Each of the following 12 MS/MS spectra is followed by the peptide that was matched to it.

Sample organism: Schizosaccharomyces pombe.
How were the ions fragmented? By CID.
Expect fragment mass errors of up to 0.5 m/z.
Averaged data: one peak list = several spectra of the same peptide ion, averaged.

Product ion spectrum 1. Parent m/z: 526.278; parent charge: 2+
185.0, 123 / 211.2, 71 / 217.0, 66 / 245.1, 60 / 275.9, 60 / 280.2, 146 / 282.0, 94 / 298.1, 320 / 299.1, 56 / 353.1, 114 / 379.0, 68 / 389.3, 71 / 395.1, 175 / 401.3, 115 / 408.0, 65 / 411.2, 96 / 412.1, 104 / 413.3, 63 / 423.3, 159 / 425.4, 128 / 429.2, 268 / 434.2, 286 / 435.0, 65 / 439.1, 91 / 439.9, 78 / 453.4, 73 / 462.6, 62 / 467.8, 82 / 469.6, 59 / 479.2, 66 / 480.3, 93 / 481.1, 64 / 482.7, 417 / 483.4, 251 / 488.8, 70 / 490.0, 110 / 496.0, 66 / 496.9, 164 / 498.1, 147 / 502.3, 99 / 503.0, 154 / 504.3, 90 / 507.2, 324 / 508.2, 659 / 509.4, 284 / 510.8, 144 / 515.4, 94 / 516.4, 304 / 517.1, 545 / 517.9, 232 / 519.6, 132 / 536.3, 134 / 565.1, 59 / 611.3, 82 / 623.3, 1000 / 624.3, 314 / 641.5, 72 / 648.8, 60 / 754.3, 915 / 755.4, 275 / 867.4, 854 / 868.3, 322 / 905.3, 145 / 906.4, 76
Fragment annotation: 423.3 (y_3); 536.3 (y_4); 623.3 (y_5); 754.3 (y_6); 867.4 (y_7); 434.2 (y_7++); 482.7 (y_8++); 185.0 (b_2); 298.1 (b_3); 429.2 (b_4); 905.3 (b_8); 280.2 (b_3-H2O); 411.2 (b_4-H2O); 611.3 (b_6-H2O); 517.1 (p-H2O++); 624.3 (y_5 13C); 755.4 (y_6 13C); 868.3 (y_7 13C); 906.4 (b_8 13C)
Sequences that fit:
1. SPLMSLFEK - almost certain, 99%

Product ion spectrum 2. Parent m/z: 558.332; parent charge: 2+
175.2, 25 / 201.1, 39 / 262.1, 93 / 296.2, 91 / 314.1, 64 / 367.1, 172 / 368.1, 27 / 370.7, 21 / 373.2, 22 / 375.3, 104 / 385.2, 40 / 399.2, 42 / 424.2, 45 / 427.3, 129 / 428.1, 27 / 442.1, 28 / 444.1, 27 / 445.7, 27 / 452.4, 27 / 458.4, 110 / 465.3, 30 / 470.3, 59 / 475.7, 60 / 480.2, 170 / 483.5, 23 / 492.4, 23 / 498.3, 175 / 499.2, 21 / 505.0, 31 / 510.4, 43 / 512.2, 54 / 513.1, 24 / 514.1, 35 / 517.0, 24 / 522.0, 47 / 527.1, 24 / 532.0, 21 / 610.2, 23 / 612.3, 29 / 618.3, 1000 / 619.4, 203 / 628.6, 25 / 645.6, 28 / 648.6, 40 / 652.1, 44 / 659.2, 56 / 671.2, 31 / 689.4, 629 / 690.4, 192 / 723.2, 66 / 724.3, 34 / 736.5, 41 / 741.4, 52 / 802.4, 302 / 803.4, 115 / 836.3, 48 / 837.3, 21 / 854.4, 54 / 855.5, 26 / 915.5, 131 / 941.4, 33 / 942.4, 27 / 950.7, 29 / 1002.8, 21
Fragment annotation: 175.2 (y_1); 262.1 (y_2); 375.3 (y_3); 618.3 (y_5); 689.4 (y_6); 802.4 (y_7); 915.5 (y_8); 458.4 (y_8++); 201.1 (b_2); 314.1 (b_3); 427.3 (b_4); 498.3 (b_5); 741.4 (b_7); 854.4 (b_8); 296.2 (b_3-H2O); 480.2 (b_5-H2O); 399.2 (a_4); 470.3 (a_5); 428.1 (b_4 13C); 499.2 (b_5 13C); 619.4 (y_5 13C); 690.4 (y_6 13C); 803.4 (y_7 13C); 855.5 (b_8 13C)
Sequences that fit:
1. LSILAGWISR - almost certain, 99%

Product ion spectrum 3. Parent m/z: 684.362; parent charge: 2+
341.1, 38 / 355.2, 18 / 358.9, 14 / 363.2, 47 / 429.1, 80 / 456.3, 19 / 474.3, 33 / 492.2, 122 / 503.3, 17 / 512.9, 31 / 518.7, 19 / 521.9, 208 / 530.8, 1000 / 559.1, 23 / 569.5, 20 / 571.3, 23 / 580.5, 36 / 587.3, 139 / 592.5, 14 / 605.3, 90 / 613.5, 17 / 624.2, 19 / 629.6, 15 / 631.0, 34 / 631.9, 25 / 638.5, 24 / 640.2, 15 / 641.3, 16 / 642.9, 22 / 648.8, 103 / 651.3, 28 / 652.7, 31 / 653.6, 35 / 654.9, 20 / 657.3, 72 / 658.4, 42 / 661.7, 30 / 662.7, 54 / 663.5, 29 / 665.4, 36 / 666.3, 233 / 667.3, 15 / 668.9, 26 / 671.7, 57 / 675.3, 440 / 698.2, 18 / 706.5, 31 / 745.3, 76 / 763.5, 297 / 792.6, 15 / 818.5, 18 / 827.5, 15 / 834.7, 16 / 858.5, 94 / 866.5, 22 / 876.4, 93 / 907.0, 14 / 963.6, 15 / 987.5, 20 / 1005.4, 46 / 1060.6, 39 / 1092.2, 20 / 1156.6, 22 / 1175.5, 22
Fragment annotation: 363.2 (y_3); 706.5 (y_6); 1060.6 (y_10); 530.8 (y_10++); 580.5 (y_11++); 1005.4 (b_10); 521.9 (y_10-H2O++); 1175.5 (b_12-H2O); 492.2 (y_4 or b_5); 587.3 (b_6-H2O or y_5-H2O); 605.3 (y_5 or b_6); 763.5 (y_7 or b_8); 858.5 (b_9-H2O or y_8-H2O); 876.4 (y_8 or b_9); 675.3 (p-H2O++)
Sequences that fit:
1. Q[Gln->pyro-Glu]PVPSLGTIESTR - almost certain, 99%

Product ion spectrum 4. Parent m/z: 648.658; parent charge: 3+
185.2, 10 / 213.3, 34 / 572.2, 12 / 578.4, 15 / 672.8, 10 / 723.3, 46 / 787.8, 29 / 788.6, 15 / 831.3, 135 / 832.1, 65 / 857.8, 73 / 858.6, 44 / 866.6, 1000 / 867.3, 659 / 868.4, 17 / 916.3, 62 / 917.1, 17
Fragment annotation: 723.3 (y_12++); 787.8 (y_13++); 831.3 (y_14++); 866.6 (y_15++); 916.3 (y_16++); 213.3 (b_2)
Sequences that fit:
1. IVASETNEEGKTEYFVK - highly likely, 90%

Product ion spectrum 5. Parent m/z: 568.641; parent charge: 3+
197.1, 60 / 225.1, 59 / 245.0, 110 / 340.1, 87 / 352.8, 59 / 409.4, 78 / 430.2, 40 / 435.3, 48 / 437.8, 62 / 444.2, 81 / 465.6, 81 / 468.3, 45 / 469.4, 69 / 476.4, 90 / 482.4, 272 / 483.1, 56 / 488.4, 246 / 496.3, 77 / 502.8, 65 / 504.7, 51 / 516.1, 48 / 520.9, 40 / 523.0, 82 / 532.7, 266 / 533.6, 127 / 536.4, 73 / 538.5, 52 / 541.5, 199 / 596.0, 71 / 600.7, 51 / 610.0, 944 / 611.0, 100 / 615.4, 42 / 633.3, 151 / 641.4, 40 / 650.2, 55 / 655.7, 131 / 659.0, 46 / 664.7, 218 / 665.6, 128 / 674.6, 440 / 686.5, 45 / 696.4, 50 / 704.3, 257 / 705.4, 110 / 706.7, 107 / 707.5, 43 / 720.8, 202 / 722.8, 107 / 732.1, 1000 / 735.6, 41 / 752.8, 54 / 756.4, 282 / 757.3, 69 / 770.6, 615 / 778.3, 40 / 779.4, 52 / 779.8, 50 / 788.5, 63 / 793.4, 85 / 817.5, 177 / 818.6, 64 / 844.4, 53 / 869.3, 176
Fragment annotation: 496.3 (y_4); 633.3 (y_5); 704.3 (y_6); 817.5 (y_7); 409.4 (y_7++); 465.6 (y_8++); 523.0 (y_9++); 610.0 (y_11++); 674.6 (y_12++); 732.1 (y_13++); 488.4 (y_13+++); 788.5 (y_14++); 536.4 (b_10++); 225.1 (b_2-NH3); 340.1 (b_3-NH3); 869.3 (b_8-H2O); 720.8 (b_13-H2O++); 770.6 (b_14-H2O++); 705.4 (y_6 13C); 818.6 (y_7 13C)
Sequences that fit:
1. QIDESSNILAHHLVK - almost certain, 99%

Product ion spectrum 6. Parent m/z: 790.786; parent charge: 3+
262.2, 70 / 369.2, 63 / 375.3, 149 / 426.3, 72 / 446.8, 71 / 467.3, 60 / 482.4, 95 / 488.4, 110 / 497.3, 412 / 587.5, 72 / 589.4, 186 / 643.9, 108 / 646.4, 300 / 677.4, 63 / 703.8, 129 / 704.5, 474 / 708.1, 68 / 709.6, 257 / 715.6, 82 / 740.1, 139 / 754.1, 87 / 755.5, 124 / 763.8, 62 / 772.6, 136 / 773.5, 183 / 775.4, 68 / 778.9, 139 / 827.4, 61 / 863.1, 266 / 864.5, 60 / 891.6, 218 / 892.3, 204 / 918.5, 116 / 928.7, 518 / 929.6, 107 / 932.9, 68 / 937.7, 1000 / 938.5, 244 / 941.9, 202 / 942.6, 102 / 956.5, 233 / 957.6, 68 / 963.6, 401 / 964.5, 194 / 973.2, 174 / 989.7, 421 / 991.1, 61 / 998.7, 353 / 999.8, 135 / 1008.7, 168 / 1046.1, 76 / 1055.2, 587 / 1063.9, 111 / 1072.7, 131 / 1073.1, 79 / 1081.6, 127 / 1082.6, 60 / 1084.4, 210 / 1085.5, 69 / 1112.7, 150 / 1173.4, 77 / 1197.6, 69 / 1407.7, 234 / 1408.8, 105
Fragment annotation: 262.2 (y_2); 375.3 (y_3); 488.4 (y_4); 589.4 (y_5); 646.4 (y_6); 956.5 (y_8); 1084.4 (y_9); 1197.6 (y_10); 1407.7 (y_12); 704.5 (y_12++); 740.1 (y_13++); 937.7 (y_17++); 973.2 (y_18++); 1008.7 (y_19++); 1072.7 (y_20++); 426.3 (b_4); 497.3 (b_5); 446.8 (b_9++); 963.6 (b_10); 482.4 (b_10++); 587.5 (b_12++); 643.9 (b_13++); 708.1 (b_14++); 863.1 (b_16++); 891.6 (b_17++); 941.9 (b_18++); 998.7 (b_19++); 1055.2 (b_20++); 1112.7 (b_21++); 775.4 (y_7-H2O); 928.7 (y_17-H2O++); 989.7 (b_19-H2O++); 1046.1 (b_20-H2O++); 864.5 (a_9); 957.6 (y_8 13C); 964.5 (b_10 13C); 1085.5 (y_9 13C); 1408.8 (y_12 13C)
Sequences that fit:
1. LIQAAPGQIAPILQYFGTLLDK - almost certain, 99%

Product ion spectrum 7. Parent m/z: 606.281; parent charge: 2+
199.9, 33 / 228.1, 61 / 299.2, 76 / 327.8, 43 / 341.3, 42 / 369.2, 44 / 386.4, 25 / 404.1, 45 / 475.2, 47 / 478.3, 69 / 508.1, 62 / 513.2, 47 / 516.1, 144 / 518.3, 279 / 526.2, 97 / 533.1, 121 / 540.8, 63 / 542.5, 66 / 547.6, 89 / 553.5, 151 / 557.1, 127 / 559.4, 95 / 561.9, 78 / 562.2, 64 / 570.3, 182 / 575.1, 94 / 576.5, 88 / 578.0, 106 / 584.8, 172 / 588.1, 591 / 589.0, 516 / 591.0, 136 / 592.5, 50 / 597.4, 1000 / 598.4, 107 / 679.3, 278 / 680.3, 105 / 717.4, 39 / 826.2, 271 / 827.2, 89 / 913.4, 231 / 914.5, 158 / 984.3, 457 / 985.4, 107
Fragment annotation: 478.3 (y_4); 679.3 (y_6); 826.2 (y_7); 913.4 (y_8); 984.3 (y_9); 228.1 (b_2); 299.2 (b_3); 533.1 (b_5); 575.1 (y_5-NH3); 540.8 (y_10-H2O++); 369.2 (b_4-NH3); 516.1 (b_5-NH3); 717.4 (b_7-NH3); 199.9 (a_2); 597.4 (p-H2O++); 680.3 (y_6 13C); 827.2 (y_7 13C); 914.5 (y_8 13C); 985.4 (y_9 13C)
Sequences that fit:
1. INASFSNSEDK - almost certain, 99%

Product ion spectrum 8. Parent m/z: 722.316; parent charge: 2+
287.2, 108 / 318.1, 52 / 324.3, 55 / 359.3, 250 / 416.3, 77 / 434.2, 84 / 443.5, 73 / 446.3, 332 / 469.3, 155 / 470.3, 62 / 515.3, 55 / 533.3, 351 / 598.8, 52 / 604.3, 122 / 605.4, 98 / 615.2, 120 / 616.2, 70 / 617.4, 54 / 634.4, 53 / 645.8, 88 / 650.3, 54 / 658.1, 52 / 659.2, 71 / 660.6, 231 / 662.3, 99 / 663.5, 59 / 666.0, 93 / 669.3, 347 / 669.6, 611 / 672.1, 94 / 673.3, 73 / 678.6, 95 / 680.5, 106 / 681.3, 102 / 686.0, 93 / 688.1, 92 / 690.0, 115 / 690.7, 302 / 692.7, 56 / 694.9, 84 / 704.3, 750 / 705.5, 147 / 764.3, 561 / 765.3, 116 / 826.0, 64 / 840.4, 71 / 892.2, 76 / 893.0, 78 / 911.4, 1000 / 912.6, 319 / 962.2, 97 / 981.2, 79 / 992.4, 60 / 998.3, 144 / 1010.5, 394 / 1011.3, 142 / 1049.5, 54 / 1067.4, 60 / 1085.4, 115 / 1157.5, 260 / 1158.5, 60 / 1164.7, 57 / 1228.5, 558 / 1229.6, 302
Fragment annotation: 359.3 (y_3); 446.3 (y_4); 604.3 (y_6); 764.3 (y_7); 911.4 (y_8); 1010.5 (y_9); 1157.5 (y_10); 1228.5 (y_11); 287.2 (b_3); 434.2 (b_4); 840.4 (b_7); 998.3 (b_9); 1085.4 (b_10); 992.4 (y_9-H2O); 416.3 (b_4-H2O); 662.3 (b_6-H2O); 1067.4 (b_10-H2O); 533.3 (y_5 or b_5); 765.3 (y_7 13C); 912.6 (y_8 13C); 1158.5 (y_10 13C); 1229.6 (y_11 13C)
Sequences that fit:
1. SQAM[Oxidation]VFC[Carbamidomethyl]ASSPDK - almost certain, 99%

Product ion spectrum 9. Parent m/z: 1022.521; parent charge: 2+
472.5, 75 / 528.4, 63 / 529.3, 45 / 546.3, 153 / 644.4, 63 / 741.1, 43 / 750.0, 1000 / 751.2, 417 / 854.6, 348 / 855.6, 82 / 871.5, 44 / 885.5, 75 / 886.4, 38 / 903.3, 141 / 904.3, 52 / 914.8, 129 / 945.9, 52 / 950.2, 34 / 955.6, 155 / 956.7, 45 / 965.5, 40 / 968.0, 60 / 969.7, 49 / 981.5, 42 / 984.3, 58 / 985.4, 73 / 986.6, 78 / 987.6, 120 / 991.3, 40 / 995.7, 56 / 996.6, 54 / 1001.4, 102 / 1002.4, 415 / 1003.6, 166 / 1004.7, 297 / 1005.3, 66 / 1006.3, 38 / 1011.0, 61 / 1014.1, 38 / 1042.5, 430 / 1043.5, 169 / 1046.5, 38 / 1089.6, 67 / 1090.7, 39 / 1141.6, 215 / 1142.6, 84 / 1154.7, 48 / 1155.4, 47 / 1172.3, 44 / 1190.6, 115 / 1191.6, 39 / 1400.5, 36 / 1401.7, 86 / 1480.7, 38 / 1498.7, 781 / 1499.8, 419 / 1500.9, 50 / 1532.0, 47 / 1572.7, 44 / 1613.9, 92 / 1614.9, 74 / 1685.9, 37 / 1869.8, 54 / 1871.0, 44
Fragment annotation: 472.5 (y_4); 644.4 (y_6); 854.6 (y_8); 955.6 (y_9); 1042.5 (y_10); 1141.6 (y_11); 1401.7 (y_13); 1498.7 (y_14); 750.0 (y_14++); 1613.9 (y_15); 871.5 (y_16++); 914.8 (y_17++); 965.5 (y_18++); 546.3 (b_5); 903.3 (b_8); 1002.4 (b_9); 1089.6 (b_10); 1190.6 (b_11); 1400.5 (b_13); 1572.7 (b_15); 1685.9 (b_16); 1869.8 (b_18); 1480.7 (y_14-H2O); 528.4 (b_5-H2O); 885.5 (b_8-H2O); 984.3 (b_9-H2O); 985.4 (b_9-NH3); 855.6 (y_8 13C); 904.3 (b_8 13C); 956.7 (y_9 13C); 1003.6 (b_9 13C); 1043.5 (y_10 13C); 1090.7 (b_10 13C); 1142.6 (y_11 13C); 1191.6 (b_11 13C); 1499.8 (y_14 13C); 1614.9 (y_15 13C); 1871.0 (b_18 13C)
Sequences that fit:
1. NTSQDPPYVSTPIGDIALR - almost certain, 99%

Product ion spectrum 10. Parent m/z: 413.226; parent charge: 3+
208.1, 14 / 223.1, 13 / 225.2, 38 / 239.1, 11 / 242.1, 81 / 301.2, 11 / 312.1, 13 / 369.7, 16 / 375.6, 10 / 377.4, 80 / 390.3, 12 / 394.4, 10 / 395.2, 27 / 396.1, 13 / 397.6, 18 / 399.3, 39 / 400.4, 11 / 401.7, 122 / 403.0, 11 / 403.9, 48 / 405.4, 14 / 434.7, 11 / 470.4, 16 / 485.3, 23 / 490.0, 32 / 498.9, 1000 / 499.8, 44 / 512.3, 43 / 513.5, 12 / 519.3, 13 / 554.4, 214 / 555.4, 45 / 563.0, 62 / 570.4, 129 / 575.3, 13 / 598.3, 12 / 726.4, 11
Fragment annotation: 399.3 (y_3); 512.3 (y_4); 377.4 (y_6++); 498.9 (y_9++); 563.0 (y_10++); 242.1 (b_2); 485.3 (b_5); 490.0 (y_9-H2O++); 225.2 (b_2-NH3); 400.4 (y_3 13C)
Sequences that fit:
1. LQGADLQLSHR - almost certain, 99%

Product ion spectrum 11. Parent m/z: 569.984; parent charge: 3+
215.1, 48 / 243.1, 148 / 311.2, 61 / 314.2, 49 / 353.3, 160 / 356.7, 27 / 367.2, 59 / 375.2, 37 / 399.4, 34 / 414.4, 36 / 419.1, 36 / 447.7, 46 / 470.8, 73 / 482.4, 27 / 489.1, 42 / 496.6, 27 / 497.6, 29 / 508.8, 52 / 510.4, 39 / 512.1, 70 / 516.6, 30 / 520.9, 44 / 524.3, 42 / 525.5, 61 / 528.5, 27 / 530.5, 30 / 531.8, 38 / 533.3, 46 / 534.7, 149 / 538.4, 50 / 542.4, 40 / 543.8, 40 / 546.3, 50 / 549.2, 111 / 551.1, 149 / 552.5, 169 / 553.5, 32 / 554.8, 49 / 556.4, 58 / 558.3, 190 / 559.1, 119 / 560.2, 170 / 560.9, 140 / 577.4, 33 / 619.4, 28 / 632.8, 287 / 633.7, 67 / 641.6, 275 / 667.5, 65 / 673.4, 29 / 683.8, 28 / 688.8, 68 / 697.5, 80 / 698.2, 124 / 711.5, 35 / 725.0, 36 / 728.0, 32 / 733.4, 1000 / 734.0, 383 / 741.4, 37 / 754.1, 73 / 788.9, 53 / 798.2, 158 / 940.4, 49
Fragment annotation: 375.2 (y_3); 414.4 (y_7++); 940.4 (y_8); 470.8 (y_8++); 577.4 (y_10++); 641.6 (y_11++); 698.2 (y_12++); 733.4 (y_13++); 798.2 (y_14++); 243.1 (b_2); 314.2 (b_3); 667.5 (b_12++); 215.1 (a_2); 632.8 (y_11-NH3++ or y_11-H2O++)
Sequences that fit:
1. LEAIQNVIDSLHISR - almost certain, 99%

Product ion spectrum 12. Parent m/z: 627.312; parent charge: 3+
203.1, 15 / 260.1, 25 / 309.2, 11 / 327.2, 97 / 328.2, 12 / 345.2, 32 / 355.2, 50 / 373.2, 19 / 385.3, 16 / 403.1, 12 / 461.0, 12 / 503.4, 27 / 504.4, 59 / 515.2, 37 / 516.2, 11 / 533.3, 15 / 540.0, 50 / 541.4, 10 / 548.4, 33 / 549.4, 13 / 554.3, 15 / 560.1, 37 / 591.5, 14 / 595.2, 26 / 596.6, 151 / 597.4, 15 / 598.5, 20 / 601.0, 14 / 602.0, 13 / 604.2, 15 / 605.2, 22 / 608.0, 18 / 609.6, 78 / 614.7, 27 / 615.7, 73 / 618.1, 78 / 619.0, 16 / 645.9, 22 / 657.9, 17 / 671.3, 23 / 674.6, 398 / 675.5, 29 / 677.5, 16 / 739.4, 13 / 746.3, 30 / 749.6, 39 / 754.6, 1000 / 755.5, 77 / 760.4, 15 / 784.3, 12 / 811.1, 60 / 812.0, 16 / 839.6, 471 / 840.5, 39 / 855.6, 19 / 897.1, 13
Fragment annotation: 548.4 (y_4); 504.4 (y_8++); 540.0 (y_9++); 596.6 (y_10++); 645.9 (y_11++); 674.6 (y_12++); 754.6 (y_13++); 811.1 (y_14++); 839.6 (y_15++); 260.1 (b_3); 355.2 (b_4-H2O); 515.2 (b_5-H2O); 671.3 (b_7-H2O); 516.2 (b_5-H2O 13C); 549.4 (y_4 13C)
Sequences that fit:
1. SDGLC[Carbamidomethyl]GVIASDKEYPLR - almost certain, 99%